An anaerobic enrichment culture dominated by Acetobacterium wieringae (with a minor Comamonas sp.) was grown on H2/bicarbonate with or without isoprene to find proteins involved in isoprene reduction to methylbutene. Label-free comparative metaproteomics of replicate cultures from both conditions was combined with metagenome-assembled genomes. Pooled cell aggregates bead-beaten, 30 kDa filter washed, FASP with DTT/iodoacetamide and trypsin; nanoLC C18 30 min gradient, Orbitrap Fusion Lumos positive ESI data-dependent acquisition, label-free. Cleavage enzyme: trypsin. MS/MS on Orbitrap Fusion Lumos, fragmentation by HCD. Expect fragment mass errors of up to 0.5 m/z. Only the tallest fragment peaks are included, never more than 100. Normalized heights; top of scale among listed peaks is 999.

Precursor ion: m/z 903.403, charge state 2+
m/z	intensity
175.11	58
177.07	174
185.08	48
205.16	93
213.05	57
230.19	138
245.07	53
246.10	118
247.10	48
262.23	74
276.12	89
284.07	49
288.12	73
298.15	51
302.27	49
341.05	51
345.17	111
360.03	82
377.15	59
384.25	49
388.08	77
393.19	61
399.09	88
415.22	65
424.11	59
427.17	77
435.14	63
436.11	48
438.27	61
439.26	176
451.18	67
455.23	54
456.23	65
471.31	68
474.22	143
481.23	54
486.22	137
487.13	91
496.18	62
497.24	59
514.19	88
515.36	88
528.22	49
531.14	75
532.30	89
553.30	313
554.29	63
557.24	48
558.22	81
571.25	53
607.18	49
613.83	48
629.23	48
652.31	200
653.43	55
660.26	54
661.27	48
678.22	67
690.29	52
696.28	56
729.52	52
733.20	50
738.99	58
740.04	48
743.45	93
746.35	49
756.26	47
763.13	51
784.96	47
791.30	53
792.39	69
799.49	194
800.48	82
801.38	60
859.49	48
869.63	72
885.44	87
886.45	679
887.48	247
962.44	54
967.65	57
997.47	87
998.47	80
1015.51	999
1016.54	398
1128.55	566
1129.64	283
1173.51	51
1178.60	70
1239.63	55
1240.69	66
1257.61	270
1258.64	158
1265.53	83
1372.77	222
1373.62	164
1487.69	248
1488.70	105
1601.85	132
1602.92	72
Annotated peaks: 175.11 = y1 +R, 276.12 = y2 +T, 439.26 = y3 +Y, 553.30 = y4 +N, 652.31 = y5 +V, 799.49 = y6 +F, 886.45 = y7 +S, 1015.51 = y8 +E, 1128.55 = y9 +I, 1257.61 = y10 +E, 1372.77 = y11 +D, 1487.69 = y12 +D, 1601.85 = y13 +N, 205.16 = b2 +GF, 678.22 = b6, 791.30 = b7 +I, 997.47 = y8-18, 1239.63 = y10-18, 1240.69 = y10-17, 302.27 = b3-17, 531.14 = b5-18, 532.30 = b5-17, 660.26 = b6-18, 177.07 = a2, 554.29 = y4 isotope, 653.43 = y5 isotope, 800.48 = y6 isotope, 887.48 = y7 isotope, 1016.54 = y8 isotope, 1129.64 = y9 isotope, 1258.64 = y10 isotope, 1373.62 = y11 isotope, 1488.70 = y12 isotope, 1602.92 = y13 isotope
Best hit: GFNDDEIESFVNYTR [99%]
Molecular formula: C79H112N20O29
Calculated monoisotopic mass: 1804.7904 Da
Share of listed intensity explained: 60%
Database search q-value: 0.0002